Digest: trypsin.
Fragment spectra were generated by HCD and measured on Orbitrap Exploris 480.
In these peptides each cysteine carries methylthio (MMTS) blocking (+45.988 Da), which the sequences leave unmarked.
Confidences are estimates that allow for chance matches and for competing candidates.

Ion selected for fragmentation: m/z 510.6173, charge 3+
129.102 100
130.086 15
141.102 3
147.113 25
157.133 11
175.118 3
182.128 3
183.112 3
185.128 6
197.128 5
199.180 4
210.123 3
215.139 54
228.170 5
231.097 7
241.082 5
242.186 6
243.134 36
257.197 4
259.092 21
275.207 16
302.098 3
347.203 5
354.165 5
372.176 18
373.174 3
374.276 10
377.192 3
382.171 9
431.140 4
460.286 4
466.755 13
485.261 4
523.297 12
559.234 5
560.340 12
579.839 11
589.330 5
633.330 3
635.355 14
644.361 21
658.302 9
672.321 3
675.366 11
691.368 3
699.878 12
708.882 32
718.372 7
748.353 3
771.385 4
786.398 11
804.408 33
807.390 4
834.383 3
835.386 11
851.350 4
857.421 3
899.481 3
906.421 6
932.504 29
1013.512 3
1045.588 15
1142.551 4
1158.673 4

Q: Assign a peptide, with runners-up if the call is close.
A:
1. IEELLKEDGEVKK (prob. 0.99)

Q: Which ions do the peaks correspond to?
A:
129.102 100 y1-H2O
130.086 15 y1-NH3
141.102 3 ?
147.113 25 y1
157.133 11 ?
175.118 3 ?
182.128 3 ?
183.112 3 ?
185.128 6 ?
197.128 5 ?
199.180 4 ?
210.123 3 ?
215.139 54 a2
228.170 5 internal-VK
231.097 7 internal-EE-CO
241.082 5 internal-EE-H2O
242.186 6 internal-LK
243.134 36 b2
257.197 4 y2-H2O
259.092 21 internal-EE
275.207 16 y2
302.098 3 internal-EDG
347.203 5 ?
354.165 5 b3-H2O
372.176 18 b3
373.174 3 internal-KED
374.276 10 y3
377.192 3 ?
382.171 9 ?
431.140 4 internal-EDGE
460.286 4 ?
466.755 13 y8²⁺
485.261 4 b4
523.297 12 y9²⁺
559.234 5 ?
560.340 12 y5
579.839 11 y10²⁺
589.330 5 ?
633.330 3 ?
635.355 14 y11-H2O²⁺
644.361 21 y11²⁺
658.302 9 ?
672.321 3 ?
675.366 11 y6
691.368 3 ?
699.878 12 y12-H2O²⁺
708.882 32 y12²⁺
718.372 7 ?
748.353 3 ?
771.385 4 ?
786.398 11 y7-H2O
804.408 33 y7
807.390 4 ?
834.383 3 ?
835.386 11 ?
851.350 4 ?
857.421 3 ?
899.481 3 ?
906.421 6 ?
932.504 29 y8
1013.512 3 ?
1045.588 15 y9
1142.551 4 ?
1158.673 4 y10